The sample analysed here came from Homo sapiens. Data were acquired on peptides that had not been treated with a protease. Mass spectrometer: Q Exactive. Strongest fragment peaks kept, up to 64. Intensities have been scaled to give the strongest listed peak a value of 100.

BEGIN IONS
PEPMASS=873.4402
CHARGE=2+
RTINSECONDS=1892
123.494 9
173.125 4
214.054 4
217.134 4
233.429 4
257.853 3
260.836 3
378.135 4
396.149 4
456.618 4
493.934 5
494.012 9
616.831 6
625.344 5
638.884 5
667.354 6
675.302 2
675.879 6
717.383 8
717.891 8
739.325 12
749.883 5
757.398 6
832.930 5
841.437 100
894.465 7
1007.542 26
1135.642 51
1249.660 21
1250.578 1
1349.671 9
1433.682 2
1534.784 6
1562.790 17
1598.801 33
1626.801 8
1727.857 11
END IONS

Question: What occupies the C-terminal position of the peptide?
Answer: Residue: threonine (T).

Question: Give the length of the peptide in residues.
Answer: The peptide has 14 residues.

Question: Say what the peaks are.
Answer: 217.13 (a2), 378.14 (y3-H2O), 396.15 (y3), 616.83 (b10-NH3(2+)), 625.34 (b10(2+)), 667.35 (b11-NH3(2+)), 675.88 (b11(2+)), 739.33 (y6), 757.40 (b6), 841.44 (precursor-CH4SO(2+)), 894.47 (b7), 1007.54 (b8), 1135.64 (b9), 1249.66 (b10), 1598.80 (y13), 1626.80 (b13)

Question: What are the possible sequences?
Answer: FPENLRHLKNTM(+15.99)ET
Reliability: 0.99